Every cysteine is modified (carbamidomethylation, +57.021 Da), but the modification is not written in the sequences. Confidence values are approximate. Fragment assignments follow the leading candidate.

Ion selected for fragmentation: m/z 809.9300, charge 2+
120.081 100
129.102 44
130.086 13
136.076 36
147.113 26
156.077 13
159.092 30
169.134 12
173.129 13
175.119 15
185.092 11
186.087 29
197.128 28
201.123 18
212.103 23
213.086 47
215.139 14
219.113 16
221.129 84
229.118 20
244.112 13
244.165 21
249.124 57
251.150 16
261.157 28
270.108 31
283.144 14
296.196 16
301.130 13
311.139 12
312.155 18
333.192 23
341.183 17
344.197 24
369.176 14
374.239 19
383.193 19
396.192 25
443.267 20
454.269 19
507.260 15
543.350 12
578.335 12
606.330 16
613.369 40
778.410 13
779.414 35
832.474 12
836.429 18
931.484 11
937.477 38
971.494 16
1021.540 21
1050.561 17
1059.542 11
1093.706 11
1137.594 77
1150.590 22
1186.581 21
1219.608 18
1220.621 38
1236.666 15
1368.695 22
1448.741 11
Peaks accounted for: y1 = 147.113, y2 = 333.192, y6 = 836.429, y7 = 937.477, y8 = 1050.561, y9 = 1137.594, y10 = 1236.666, y12 = 1448.741, b4 = 383.193, y1-H2O = 129.102, y1-NH3 = 130.086, GPD internal = 270.108, PDV internal = 312.155, GPDV internal = 369.176, imm. F = 120.081, imm. W = 159.092
Sequence: LGPDVSLTFQDIWK (confidence 99%)
Backbone bonds with an ion: 8 of 13 | Source protein: phytanoyl-CoA dioxygenase (NEMVEDRAFT_v1g236889, A7S3H7) | Position in protein: 310-323 | Organism: Nematostella vectensis

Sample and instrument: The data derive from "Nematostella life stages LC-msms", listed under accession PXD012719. Taxon: Nematostella vectensis. Digestion protease: trypsin. MS/MS acquired on Q Exactive. Processing: isotope clusters collapsed and converted to charge 1; other peaks left as measured.